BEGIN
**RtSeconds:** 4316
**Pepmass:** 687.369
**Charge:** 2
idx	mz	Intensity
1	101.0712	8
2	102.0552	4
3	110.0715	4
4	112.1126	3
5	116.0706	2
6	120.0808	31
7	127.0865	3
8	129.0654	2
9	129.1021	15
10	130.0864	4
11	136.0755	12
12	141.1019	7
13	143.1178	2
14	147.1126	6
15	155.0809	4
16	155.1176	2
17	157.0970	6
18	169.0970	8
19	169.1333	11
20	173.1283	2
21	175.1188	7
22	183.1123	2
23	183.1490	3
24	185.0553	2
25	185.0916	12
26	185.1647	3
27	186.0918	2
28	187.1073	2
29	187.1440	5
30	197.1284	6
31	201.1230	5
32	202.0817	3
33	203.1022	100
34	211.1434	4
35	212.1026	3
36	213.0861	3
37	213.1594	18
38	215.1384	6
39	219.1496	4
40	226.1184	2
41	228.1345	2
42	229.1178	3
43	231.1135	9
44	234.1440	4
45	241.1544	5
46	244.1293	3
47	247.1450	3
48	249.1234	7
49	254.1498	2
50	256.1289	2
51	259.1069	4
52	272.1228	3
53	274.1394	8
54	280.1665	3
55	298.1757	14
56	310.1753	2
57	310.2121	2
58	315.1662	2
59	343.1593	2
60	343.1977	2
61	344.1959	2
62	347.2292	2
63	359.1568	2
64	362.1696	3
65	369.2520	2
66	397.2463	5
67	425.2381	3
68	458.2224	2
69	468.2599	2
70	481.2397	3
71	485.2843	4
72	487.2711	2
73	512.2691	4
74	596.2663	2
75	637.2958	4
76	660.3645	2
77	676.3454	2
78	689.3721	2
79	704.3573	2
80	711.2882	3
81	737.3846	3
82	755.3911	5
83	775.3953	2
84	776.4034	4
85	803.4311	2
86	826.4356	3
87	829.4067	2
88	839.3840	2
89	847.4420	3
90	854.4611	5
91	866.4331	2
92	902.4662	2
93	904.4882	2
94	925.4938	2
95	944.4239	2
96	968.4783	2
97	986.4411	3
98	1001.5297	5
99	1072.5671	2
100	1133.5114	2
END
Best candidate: SPLVDKDVFVAPS [0.99]
Modifications: none; Elemental formula: C63H100N14O20; Calculated monoisotopic mass: 1372.7238 Da; Bonds covered: 9 of 12; Source protein: Gamma carbonic anhydrase 2, mitochondrial (GAMMACA2, Q9C6B3); Position in protein: 52-64; Protein's organism: Arabidopsis thaliana; Precursor neutral mass: 1372.723 Da; Cleavage: one end was not made by the enzyme; Order taken from the database: S1-P2, K6-D7, P12-S13
Ion assignments: Imm-F 120.0808; internal AP-CO 141.1019; a2 157.0970; internal AP 169.0970; internal PL-CO 183.1490; b2 185.0916; internal LV-CO 185.1647; y2 203.1022; internal PL 211.1434; internal LV 213.1594; internal VF-CO 219.1496; internal DK 244.1293; internal VF 247.1450; y3-H2O 256.1289; y3 274.1394; b3-H2O 280.1665; b3 298.1757; internal PLV 310.2121; internal VDK 343.1977; internal DKD 359.1568; internal DVF 362.1696; a4 369.2520; b4 397.2463; internal PLVD 425.2381; internal VDKD 458.2224; b5 512.2691; b7-H2O 737.3846; b7 755.3911; b8 854.4611; b9 1001.5297

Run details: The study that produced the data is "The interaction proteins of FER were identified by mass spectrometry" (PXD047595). The sample was obtained from Arabidopsis thaliana. Protease for the digest: trypsin. Recorded with HCD fragmentation (instrument: Q Exactive Plus).